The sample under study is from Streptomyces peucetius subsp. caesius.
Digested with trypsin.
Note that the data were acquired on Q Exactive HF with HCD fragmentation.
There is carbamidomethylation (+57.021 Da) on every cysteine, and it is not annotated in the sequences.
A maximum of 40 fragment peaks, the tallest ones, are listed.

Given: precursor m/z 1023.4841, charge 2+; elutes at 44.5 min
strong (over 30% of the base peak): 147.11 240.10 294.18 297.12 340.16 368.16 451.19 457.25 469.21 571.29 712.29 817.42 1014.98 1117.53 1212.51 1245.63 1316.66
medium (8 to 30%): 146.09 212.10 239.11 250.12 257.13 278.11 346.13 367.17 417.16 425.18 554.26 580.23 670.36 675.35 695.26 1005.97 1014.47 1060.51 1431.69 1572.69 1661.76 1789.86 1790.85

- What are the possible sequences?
  QQGATEDAKGGADFVNYFK
Confidence in the match: 99%
Runners-up: none close

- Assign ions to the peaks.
  y1 = 147.11 | b2-H2O = 239.11 | b2-NH3 = 240.10 | NY-CO internal = 250.12 | b2 = 257.13 | NY internal = 278.11 | y2 = 294.18 | b3-NH3 = 297.12 | TED internal = 346.13 | b4-H2O = 367.17 | b4-NH3 = 368.16 | ATED internal = 417.16 | NYF internal = 425.18 | y3 = 457.25 | b5-NH3 = 469.21 | y4-NH3 = 554.26 | y4 = 571.29 | y5 = 670.36 | b7-H2O = 712.29 | y6 = 817.42 | precursor-H2O++ = 1014.47 | precursor-NH3++ = 1014.98 | y9 = 1060.51 | y10 = 1117.53 | b13-NH3 = 1212.51 | y11 = 1245.63 | y12 = 1316.66 | y13 = 1431.69 | b16-NH3 = 1572.69 | y17 = 1789.86 | y17 iso1 = 1790.85

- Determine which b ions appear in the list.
  b2.